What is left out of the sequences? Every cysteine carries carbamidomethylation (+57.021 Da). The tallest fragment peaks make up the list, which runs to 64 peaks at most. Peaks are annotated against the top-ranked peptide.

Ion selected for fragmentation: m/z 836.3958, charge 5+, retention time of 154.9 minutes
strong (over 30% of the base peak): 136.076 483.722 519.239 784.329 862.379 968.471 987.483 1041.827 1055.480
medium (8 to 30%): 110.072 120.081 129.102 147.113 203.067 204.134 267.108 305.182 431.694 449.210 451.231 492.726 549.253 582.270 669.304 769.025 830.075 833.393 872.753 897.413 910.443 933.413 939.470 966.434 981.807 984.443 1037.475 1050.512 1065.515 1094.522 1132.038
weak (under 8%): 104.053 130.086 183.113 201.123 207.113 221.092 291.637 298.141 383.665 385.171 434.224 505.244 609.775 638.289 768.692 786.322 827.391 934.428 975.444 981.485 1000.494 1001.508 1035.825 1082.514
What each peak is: 104.05: imm M, 110.07: imm H, 129.10: y1-H2O, 130.09: y1-NH3, 136.08: imm Y, 147.11: y1, 183.11: LS-H2O internal, 201.12: LS internal, 203.07: SD internal, 204.13: y2, 221.09: YG internal, 267.11: b2, 291.64: b5^2, 305.18: y3, 383.67: b7-H2O^2, 385.17: APTD internal, 431.69: y8^2, 434.22: y4, 449.21: b8^2, 451.23: b4, 483.72: b9-H2O^2, 492.73: b9^2, 519.24: b10-H2O^2, 549.25: y5, 582.27: b5, 609.78: b11^2, 638.29: b12^2, 669.30: b6, 768.69: y20^3, 769.03: y20^3 M+1, 784.33: b7, 830.08: y22^3, 862.38: y8, 872.75: y23^3, 897.41: b8, 910.44: y24^3, 933.41: y9, 966.43: b9-H2O, 968.47: y26^3, 984.44: b9, 987.48: y27^3, 1037.48: b10-H2O, 1041.83: y28^3, 1055.48: b10, 1065.52: y29^3, 1082.51: b29^3, 1094.52: y30^3
Matches:
* HEALMSDLSAYGSSIQALREQAQSCRQQVAPTDDETGK (confidence 99%)
Modified residues: only the fixed ones; Formula: C171H277N53O65S2; Theoretical neutral mass: 4176.9440 Da; Error: -0.3 ppm; Bond coverage: 21 of 37; Protein's organism: Homo sapiens; Order not shown by the fragments: H1-E2, A3-L4, A17-L18, R19-V29, P31-D33

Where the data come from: Material from Homo sapiens was analysed. Experimental condition: method: Q Exactive, LC-MS/MS. Digestion of the proteins employed trypsin. The experiment used HCD for fragmentation.